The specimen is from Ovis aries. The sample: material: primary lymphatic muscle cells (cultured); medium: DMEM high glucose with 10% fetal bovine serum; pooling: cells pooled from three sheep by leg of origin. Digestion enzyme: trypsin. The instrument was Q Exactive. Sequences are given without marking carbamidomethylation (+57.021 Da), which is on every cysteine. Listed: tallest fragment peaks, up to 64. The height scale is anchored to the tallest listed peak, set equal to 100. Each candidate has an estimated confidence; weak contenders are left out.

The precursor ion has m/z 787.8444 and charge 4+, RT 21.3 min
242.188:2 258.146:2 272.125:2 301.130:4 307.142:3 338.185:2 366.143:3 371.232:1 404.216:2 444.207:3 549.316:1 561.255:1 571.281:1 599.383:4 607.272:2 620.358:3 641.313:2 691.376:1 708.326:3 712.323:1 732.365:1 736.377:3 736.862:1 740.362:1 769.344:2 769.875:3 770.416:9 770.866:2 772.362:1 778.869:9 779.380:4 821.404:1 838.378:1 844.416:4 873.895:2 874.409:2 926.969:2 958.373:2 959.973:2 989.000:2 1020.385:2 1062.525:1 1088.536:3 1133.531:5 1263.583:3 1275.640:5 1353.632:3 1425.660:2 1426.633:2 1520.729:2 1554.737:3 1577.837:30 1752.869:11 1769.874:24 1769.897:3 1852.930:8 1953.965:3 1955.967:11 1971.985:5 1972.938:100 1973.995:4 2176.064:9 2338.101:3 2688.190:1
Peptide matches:
#1 HPQEFQVIYDTGSSDCYTSWFRHCK (60%)
Assigned peaks: 307.142 = y2+, 444.207 = y3+, 708.326 = b12++, 1426.633 = y10-H2O+, 2688.190 = b22-NH3+